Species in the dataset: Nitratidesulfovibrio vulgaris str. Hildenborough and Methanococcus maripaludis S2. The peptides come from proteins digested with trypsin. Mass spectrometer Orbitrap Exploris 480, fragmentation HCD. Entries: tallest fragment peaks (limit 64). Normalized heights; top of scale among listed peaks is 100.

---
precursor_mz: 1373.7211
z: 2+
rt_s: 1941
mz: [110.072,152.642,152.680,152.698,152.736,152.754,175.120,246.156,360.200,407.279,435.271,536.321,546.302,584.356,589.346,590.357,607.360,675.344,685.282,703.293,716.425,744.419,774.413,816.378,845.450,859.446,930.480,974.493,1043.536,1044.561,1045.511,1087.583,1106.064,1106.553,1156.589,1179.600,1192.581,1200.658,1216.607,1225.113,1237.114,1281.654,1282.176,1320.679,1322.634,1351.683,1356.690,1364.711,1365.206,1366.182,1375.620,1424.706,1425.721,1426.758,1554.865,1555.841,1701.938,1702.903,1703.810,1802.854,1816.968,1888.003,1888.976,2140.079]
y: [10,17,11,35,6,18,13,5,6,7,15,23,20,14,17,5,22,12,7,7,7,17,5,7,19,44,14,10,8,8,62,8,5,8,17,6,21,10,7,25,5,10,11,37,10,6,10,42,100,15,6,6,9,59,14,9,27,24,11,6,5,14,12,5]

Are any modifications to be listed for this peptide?
No, none to report.

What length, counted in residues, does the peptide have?
The peptide has 25 residues.

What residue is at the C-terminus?
Arginine, symbol R.

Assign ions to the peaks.
y(1) 175.120
y(2) 246.156
y(3) 360.200
y(5) 546.302
y(6) 675.344
y(7) 774.413
y(8) 845.450
y(9) 974.493
y(10) 1087.583
y(11) 1200.658
y(13) 1426.758
y(14) 1554.865
y(15) 1701.938
y(16) 1816.968
y(17) 1888.003
y(19) 2140.079
y(20) 2+ 1106.064
y(21) 2+ 1156.589
y(22) 2+ 1225.113
y(23) 2+ 1281.654
b(4) 435.271
b(5) 536.321
b(6) 607.360
b(7) 744.419
b(8) 859.446
b(9) 930.480
b(10) 1045.511
b(11) 1192.581
b(12) 1320.679
y(22)-NH3 2+ 1216.607
b(6)-H2O 589.346
a(4) 407.279
a(7) 716.425
precursor-H2O 2+ 1364.711
precursor-NH3 2+ 1365.206
immonium H 110.072

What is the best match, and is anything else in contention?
{"ALIHTAHDADFKPELLEAVESVNAR": "secure"}

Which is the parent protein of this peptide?
UDP-glucose 6-dehydrogenase (ugd, Q72AT3, Nitratidesulfovibrio vulgaris), residues 273 to 297.